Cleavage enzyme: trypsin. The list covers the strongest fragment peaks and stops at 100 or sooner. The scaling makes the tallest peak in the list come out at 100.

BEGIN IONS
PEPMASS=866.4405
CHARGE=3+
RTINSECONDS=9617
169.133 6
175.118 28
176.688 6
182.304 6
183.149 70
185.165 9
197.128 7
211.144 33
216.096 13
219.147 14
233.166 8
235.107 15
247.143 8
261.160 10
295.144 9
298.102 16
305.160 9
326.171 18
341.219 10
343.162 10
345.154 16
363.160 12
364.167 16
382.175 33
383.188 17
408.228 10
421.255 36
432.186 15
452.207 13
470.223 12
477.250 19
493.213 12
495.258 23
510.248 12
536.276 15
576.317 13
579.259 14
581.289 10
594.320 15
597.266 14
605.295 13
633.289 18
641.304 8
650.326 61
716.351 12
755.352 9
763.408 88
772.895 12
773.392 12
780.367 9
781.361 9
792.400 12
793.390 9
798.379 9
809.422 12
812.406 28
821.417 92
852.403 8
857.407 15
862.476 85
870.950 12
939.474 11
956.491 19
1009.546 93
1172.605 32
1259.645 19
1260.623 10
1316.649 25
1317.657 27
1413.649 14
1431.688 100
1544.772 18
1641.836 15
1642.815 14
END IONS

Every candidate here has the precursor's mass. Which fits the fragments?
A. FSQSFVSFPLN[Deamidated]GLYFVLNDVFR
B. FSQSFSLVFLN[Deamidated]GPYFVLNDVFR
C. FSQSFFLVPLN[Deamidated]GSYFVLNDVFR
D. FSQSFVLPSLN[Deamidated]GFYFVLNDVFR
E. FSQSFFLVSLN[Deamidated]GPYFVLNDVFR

C fits best.

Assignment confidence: strong, 95%
Peak assignments: 169.133 = VP-CO internal; 175.118 = y1; 183.149 = PL-CO internal; 197.128 = VP internal; 211.144 = PL internal; 216.096 = SQ internal; 219.147 = FV-CO internal; 233.166 = FL-CO internal; 235.107 = b2; 247.143 = FV internal; 261.160 = FL internal; 295.144 = FF internal; 305.160 = y2-NH3; 326.171 = PLN[Deamidated] internal; 343.162 = LND internal; 345.154 = b3-H2O; 363.160 = b3; 364.167 = SFF-H2O internal; 382.175 = SFF internal; 408.228 = FFL internal; 421.255 = y3; 432.186 = b4-H2O; 470.223 = PLN[Deamidated]GS internal; 495.258 = SFFL internal; 536.276 = y4; 579.259 = b5-H2O; 597.266 = b5; 633.289 = y5-NH3; 650.326 = y5; 716.351 = y12²⁺; 763.408 = y6; 772.895 = y13²⁺; 773.392 = y13²⁺ isotope; 812.406 = y14-H2O²⁺; 821.417 = y14²⁺; 857.407 = b7; 862.476 = y7; 870.950 = y15²⁺; 939.474 = b8-NH3; 956.491 = b8; 1009.546 = y8; 1172.605 = y9; 1259.645 = y10; 1316.649 = y11; 1317.657 = y11 isotope; 1431.688 = y12; 1544.772 = y13; 1641.836 = y14